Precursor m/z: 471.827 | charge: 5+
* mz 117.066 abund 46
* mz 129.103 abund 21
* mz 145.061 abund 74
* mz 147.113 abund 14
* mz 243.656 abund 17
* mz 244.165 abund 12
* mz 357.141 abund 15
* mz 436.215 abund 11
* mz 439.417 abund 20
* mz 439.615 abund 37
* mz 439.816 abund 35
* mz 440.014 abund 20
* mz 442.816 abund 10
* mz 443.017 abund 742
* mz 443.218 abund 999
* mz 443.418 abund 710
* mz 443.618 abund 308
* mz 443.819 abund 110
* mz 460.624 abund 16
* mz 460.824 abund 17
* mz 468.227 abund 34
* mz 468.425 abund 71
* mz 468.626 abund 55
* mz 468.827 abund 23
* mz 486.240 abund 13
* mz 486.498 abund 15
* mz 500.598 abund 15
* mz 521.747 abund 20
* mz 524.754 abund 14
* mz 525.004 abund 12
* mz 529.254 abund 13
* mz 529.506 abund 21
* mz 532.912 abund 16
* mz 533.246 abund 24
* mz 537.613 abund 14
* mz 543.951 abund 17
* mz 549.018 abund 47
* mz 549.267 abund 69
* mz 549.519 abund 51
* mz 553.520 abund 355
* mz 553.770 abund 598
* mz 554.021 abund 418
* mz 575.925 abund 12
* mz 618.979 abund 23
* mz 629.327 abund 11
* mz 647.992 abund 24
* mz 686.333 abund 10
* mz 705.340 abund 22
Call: GSPGDSPEENKERVEEEGGKPK - very likely
Modifications: none; Molecular formula: C96H155N29O40; Backbone bonds with an ion: 10 of 21; Source protein: Myosin light chain kinase 3 (MYLK3, Q32MK0); Position in protein: 151-172; Precursor neutral mass: 2354.099 Da
Fragment matches:
117.066,a2
129.103,y1-H2O
145.061,b2
147.113,y1
243.656,y5++
244.165,y2
443.017,y20^5
443.218,y20^5 iso1
443.418,y20^5 iso2
443.618,y20^5 iso3
468.227,parent-H2O^5
468.425,parent-NH3^5
468.626,parent-NH3^5 iso1
468.827,parent-NH3^5 iso2
500.598,y13+++
618.979,y16+++
629.327,y11++
647.992,y17+++
686.333,y18+++
705.340,y19+++

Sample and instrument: The sample material stems from Homo sapiens. Proteins were cut into peptides with trypsin. Ions fragmented via HCD.